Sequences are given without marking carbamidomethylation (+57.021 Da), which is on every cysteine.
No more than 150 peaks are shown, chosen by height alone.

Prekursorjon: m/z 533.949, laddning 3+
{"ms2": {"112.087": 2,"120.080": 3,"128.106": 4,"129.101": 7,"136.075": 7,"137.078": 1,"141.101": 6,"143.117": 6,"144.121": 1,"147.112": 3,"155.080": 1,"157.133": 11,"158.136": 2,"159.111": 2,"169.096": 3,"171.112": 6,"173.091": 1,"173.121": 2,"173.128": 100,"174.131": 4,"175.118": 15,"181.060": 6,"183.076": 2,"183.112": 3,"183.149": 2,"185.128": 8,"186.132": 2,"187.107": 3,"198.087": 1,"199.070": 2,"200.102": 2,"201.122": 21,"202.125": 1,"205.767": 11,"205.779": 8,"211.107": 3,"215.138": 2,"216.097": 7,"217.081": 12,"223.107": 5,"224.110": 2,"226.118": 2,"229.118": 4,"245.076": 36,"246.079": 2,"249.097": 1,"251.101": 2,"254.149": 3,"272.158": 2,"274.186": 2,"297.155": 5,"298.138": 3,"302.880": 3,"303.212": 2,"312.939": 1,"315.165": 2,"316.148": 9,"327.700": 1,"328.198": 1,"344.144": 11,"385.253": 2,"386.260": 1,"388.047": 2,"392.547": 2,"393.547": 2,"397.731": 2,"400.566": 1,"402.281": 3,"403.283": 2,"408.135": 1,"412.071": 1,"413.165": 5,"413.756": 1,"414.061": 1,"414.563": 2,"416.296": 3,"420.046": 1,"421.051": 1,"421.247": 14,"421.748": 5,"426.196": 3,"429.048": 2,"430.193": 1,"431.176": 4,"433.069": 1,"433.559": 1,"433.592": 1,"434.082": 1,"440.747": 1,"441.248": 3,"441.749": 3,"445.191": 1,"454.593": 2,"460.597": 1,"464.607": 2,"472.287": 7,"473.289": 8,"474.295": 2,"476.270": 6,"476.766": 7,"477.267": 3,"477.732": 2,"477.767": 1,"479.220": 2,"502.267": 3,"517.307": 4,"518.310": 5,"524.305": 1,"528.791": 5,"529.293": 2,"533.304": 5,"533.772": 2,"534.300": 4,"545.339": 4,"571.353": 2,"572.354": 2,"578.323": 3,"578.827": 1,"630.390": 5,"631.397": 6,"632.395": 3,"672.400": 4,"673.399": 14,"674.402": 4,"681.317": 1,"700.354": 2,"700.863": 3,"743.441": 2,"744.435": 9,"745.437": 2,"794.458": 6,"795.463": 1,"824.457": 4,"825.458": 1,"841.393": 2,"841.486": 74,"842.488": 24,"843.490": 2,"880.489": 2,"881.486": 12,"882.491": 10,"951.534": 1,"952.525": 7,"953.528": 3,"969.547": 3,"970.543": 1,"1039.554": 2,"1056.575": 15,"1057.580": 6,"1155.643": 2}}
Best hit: SLDEVSQPAQELKR, probability 0.99
Mods: none
Matched intensity: 64%
Cleavages seen: 11 of 13
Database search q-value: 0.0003
Organism: Mus musculus
Neutral mass: 1598.825 Da
Fragment annotation:
175.118 → y1
416.296 → y3
545.339 → y4
673.399 → y5
744.435 → y6
841.486 → y7
421.247 → y7++
969.547 → y8
1056.575 → y9
528.791 → y9++
1155.643 → y10
578.323 → y10++
700.354 → y12++
201.122 → b2
316.148 → b3
445.191 → b4
328.198 → y5-H2O++
824.457 → y7-NH3
951.534 → y8-H2O
952.525 → y8-NH3
476.270 → y8-H2O++
476.766 → y8-NH3++
1039.554 → y9-NH3
183.112 → b2-H2O
298.138 → b3-H2O
173.128 → a2
141.101 → PA-CO internal
159.111 → VS-CO internal
169.096 → PA internal
187.107 → VS internal
198.087 → SQ-H2O internal
200.102 → AQ internal
216.097 → SQ internal
217.081 → DE-CO internal
226.118 → QP internal
229.118 → LD internal
245.076 → DE internal
297.155 → QPA internal
315.165 → VSQ internal
344.144 → DEV internal
426.196 → PAQE internal
431.176 → DEVS internal
112.087 → immonium R-NH3
174.131 → a2 isotope
202.125 → b2 isotope
246.079 → DE internal isotope
421.748 → y7++ isotope
477.267 → y8-NH3++ isotope
477.767 → y8-NH3++ 2nd isotope
529.293 → y9++ isotope
578.827 → y10++ isotope
674.402 → y5 isotope
745.437 → y6 isotope
825.458 → y7-NH3 isotope
842.488 → y7 isotope
843.490 → y7 2nd isotope
953.528 → y8-NH3 isotope
970.543 → y8 isotope
1057.580 → y9 isotope
Further peaks fit a co-eluting peptide: LASYLDKVR (2+, m/z 532.81): b2 185.128, b3 272.158, y2 274.186, y3 402.281, y4 517.307, y5 630.390, y7 880.489

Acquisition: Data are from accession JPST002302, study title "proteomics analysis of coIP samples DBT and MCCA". Source organism: Mus musculus. Recorded for this sample: treatment: anti-DBT antibody pull-down. Digested with trypsin. Peptides were fragmented with HCD and the spectra were recorded on Q Exactive.